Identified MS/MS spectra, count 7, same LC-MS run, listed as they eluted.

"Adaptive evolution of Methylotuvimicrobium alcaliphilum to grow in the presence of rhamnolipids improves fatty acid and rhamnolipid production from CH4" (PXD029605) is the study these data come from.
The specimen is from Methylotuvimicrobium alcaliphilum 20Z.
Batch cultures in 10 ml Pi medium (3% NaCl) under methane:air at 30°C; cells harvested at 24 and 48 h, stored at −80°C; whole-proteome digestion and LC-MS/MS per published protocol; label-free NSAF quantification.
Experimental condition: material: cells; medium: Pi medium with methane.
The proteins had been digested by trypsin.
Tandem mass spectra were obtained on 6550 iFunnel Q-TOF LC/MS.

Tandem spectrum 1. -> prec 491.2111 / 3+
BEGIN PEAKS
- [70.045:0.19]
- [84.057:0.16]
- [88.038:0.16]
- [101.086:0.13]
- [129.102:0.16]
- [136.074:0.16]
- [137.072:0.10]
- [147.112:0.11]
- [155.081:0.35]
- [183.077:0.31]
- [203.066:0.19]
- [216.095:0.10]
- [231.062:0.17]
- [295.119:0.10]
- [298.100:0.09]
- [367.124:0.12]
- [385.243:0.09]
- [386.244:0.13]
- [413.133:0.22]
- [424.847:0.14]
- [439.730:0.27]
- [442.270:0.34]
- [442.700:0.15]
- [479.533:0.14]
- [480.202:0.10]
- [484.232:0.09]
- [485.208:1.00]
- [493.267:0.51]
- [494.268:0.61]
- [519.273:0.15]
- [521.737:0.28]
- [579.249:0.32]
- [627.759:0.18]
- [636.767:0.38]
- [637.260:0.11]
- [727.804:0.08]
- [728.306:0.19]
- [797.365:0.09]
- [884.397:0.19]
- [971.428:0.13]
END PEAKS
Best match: QADDASSDYDKEK
Assignment confidence: 0.99
Formula: C59H90N16O28
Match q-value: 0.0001
What each peak is:
* 88.04 = immonium D
* 129.10 = y1-18
* 136.07 = immonium Y
* 147.11 = y1
* 183.08 = b2-17
* 203.07 = internal SD
* 231.06 = internal DD
* 298.10 = b3-17
* 386.24 = y3-18
* 413.13 = b4-17
* 424.85 = y11^3
* 442.70 = y7^2
* 485.21 = precursor-18^3
* 519.27 = y4
* 521.74 = y9^2
* 579.25 = y10^2
* 627.76 = y11-18^2
* 636.77 = y11^2
* 797.37 = y6
* 884.40 = y7
* 971.43 = y8

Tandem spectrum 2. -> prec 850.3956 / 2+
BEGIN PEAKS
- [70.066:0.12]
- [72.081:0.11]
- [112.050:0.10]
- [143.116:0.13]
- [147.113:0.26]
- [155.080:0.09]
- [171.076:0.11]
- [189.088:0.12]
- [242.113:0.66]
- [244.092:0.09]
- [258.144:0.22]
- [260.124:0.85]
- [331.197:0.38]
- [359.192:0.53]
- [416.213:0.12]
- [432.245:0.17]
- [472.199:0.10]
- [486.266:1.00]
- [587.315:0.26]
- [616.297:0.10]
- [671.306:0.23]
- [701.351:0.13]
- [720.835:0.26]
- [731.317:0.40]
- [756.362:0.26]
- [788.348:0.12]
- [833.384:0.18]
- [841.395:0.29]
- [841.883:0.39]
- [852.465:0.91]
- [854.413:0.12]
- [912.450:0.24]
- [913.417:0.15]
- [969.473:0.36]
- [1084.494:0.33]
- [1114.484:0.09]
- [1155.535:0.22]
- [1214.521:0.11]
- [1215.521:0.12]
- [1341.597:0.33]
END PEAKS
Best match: TSAVGEADGPNNTPNQK
Assignment confidence: 0.99
Formula: C68H110N22O29
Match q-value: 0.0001
What each peak is:
* 70.07 = immonium P
* 72.08 = immonium V
* 147.11 = y1
* 155.08 = internal GP
* 171.08 = b2-18
* 189.09 = b2
* 242.11 = b3-18
* 244.09 = internal ADG
* 258.14 = y2-17
* 260.12 = b3
* 331.20 = a4
* 359.19 = b4
* 416.21 = b5
* 486.27 = y4
* 587.32 = y5
* 616.30 = b7
* 671.31 = y13^2
* 701.35 = y6
* 720.84 = y14^2
* 731.32 = b8
* 756.36 = y15^2
* 788.35 = b9
* 841.40 = precursor-18^2
* 841.88 = precursor-17^2
* 912.45 = y8
* 969.47 = y9
* 1084.49 = y10
* 1155.54 = y11
* 1214.52 = b13
* 1215.52 = b13 13C
* 1341.60 = y13

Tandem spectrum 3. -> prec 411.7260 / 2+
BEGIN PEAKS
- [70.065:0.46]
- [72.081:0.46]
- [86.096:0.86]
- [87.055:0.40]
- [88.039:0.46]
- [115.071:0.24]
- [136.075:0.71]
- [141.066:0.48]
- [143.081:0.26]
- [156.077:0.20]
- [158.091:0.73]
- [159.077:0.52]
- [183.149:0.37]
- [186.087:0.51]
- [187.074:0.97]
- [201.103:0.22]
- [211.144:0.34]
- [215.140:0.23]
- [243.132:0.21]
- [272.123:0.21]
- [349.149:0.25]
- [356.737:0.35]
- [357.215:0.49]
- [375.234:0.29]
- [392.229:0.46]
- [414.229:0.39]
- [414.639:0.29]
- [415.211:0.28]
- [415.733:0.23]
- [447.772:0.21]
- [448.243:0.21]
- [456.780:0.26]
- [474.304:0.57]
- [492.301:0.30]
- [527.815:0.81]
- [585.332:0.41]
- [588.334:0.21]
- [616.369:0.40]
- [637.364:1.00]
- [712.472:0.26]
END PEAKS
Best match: NAYVSLR
Assignment confidence: 0.90
Formula: C36H59N11O11
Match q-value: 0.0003
What each peak is:
* 72.08 = immonium V
* 86.10 = immonium L/I
* 87.06 = a1
* 136.08 = immonium Y
* 158.09 = a2
* 186.09 = b2
* 349.15 = b3
* 375.23 = y3
* 474.30 = y4
* 637.36 = y5

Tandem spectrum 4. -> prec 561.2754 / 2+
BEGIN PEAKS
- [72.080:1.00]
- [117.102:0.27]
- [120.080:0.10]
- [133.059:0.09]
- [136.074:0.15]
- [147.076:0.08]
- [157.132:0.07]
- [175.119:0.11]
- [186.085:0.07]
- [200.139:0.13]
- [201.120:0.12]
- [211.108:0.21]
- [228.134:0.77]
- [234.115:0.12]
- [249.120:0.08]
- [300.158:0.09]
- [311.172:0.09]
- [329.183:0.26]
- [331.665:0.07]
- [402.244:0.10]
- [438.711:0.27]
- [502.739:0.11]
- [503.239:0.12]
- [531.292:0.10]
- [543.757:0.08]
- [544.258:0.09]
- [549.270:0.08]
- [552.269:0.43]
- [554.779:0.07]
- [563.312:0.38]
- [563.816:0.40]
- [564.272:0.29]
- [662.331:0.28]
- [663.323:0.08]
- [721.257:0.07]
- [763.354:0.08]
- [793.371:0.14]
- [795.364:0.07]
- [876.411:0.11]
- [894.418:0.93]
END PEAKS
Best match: VQTMMENLR
Assignment confidence: 0.99
Formula: C45H80N14O15S2
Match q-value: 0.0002
What each peak is:
* 72.08 = immonium V
* 175.12 = y1
* 200.14 = a2
* 211.11 = b2-17
* 228.13 = b2
* 311.17 = b3-18
* 329.18 = b3
* 331.67 = y5^2
* 402.24 = y3
* 438.71 = y7-18^2
* 502.74 = y8-18^2
* 503.24 = y8-18^2 13C
* 531.29 = y4
* 552.27 = precursor-18^2
* 662.33 = y5
* 793.37 = y6
* 876.41 = y7-18
* 894.42 = y7

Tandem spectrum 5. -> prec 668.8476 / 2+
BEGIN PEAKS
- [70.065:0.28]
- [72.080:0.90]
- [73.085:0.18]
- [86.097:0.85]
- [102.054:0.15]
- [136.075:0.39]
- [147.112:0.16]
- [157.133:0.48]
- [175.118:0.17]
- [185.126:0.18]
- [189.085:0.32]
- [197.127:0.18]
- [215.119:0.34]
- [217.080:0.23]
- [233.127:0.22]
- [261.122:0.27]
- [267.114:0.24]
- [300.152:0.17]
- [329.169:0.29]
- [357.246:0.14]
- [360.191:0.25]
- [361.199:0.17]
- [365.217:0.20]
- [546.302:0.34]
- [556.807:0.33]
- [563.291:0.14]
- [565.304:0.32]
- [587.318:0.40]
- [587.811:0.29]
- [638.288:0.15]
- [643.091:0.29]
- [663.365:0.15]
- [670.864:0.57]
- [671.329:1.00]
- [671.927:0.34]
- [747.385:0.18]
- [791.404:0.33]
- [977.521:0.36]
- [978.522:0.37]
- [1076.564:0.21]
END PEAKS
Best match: YPVSVEVSFPGR
Assignment confidence: 0.99
Formula: C62H93N15O18
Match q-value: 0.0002
What each peak is:
* 70.07 = immonium P
* 72.08 = immonium V
* 73.09 = immonium V 13C
* 102.05 = immonium E
* 136.08 = immonium Y
* 175.12 = y1
* 233.13 = a2
* 261.12 = b2
* 360.19 = b3
* 546.30 = b5
* 563.29 = y5
* 587.32 = y11^2
* 791.40 = y7
* 977.52 = y9
* 978.52 = y9 13C
* 1076.56 = y10

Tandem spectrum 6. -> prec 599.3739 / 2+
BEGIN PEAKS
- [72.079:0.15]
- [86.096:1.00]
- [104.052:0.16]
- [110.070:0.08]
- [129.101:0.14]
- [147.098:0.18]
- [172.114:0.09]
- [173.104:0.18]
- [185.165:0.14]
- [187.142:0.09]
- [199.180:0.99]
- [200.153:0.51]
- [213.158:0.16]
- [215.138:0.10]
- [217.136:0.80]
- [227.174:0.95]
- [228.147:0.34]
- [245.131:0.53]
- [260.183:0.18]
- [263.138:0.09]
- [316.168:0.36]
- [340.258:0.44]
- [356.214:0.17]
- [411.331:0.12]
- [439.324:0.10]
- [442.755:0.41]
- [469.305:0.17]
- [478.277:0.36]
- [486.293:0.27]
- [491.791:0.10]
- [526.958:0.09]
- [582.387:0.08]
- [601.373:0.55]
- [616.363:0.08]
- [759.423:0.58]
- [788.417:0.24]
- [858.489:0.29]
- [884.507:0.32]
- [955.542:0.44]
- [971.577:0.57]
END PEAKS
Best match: LILVGDEVVLK
Assignment confidence: 0.90
Formula: C56H100N12O16
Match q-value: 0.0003
What each peak is:
* 72.08 = immonium V
* 86.10 = immonium L/I
* 129.10 = y1-18
* 185.17 = internal LV-28
* 199.18 = a2
* 213.16 = internal LV
* 227.17 = b2
* 340.26 = b3
* 411.33 = a4
* 439.32 = b4
* 486.29 = y9^2
* 759.42 = y7
* 858.49 = y8
* 971.58 = y9

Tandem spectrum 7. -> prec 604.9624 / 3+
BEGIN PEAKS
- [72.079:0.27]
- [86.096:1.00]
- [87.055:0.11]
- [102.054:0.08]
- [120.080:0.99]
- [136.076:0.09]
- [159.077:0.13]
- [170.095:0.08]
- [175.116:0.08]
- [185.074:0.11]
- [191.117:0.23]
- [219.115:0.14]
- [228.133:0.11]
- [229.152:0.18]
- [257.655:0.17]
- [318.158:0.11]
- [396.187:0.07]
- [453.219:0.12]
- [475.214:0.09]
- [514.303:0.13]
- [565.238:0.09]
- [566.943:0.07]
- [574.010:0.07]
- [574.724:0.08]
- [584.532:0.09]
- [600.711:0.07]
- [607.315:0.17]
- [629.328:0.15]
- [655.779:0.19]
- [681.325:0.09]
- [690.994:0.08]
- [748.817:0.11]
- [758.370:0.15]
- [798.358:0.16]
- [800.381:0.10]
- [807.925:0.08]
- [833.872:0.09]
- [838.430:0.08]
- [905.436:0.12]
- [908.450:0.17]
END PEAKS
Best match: ADFTFVNIFEDPELR
Assignment confidence: 0.90
Formula: C84H121N19O26
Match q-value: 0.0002
What each peak is:
* 72.08 = immonium V
* 86.10 = immonium L/I
* 87.06 = immonium N
* 102.05 = immonium E
* 120.08 = immonium F
* 159.08 = a2
* 175.12 = y1
* 228.13 = internal NI
* 257.66 = y4^2
* 453.22 = y7^2
* 514.30 = y4
* 607.32 = y10-18^2
* 629.33 = y5
* 681.33 = b6
* 758.37 = y6
* 905.44 = y7
* 908.45 = b8